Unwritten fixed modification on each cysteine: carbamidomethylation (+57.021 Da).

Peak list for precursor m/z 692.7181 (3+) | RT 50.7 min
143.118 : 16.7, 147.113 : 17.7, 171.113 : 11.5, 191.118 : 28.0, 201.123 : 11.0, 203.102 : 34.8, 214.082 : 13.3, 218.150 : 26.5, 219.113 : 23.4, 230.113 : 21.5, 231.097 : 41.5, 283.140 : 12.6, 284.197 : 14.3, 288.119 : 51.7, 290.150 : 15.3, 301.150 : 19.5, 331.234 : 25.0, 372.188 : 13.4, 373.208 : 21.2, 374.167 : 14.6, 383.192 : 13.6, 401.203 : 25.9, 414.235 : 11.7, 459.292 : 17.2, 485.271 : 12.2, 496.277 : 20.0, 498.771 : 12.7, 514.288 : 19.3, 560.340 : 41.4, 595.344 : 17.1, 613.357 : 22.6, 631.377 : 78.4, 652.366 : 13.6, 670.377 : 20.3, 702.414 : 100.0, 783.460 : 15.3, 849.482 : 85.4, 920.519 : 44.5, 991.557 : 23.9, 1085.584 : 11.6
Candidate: TEGLLVGISSGAAAFAATQIAK
Certainty: 99%
Molecular formula: C92H154N24O30 | Calculated monoisotopic mass: 2075.1263 Da | Mass error: +3.0 ppm | Matched intensity: 95% | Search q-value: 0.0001 | Protein: Cysteine synthase (Cthe_1840, A3DGI2) | Location: 261-282 | Organism: Acetivibrio thermocellus | Neutral mass: 2075.132 Da
Assignments: int GL-CO at 143.118, y(1) at 147.113, int GL at 171.113, int AF-CO at 191.118, y(2)-NH3 at 201.123, a(2) at 203.102, y(2) at 218.150, int AF at 219.113, int TQ at 230.113, b(2) at 231.097, int ATQ-H2O at 283.140, int GLL at 284.197, b(3) at 288.119, int AAF at 290.150, int ATQ at 301.150, y(3) at 331.234, int AATQ at 372.188, a(4) at 373.208, b(4)-H2O at 383.192, b(4) at 401.203, int ATQI at 414.235, y(4) at 459.292, y(10)++ at 496.277, b(5) at 514.288, y(5) at 560.340, b(6)-H2O at 595.344, b(6) at 613.357, y(6) at 631.377, b(7)-H2O at 652.366, b(7) at 670.377, y(7) at 702.414, b(8) at 783.460, y(8) at 849.482, y(9) at 920.519, y(10) at 991.557, b(12) at 1085.584

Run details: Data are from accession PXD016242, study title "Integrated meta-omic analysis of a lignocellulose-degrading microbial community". Experimental condition: organism: SEM1b microbial consortium (Ruminiclostridium thermocellum, Coprothermobacter proteolyticus, Methanothermobacter thermautotrophicus and others); material: cells from culture; medium: spruce cellulose medium; time: 13 h. Protein digestion was performed with trypsin. Setup: Q Exactive, HCD.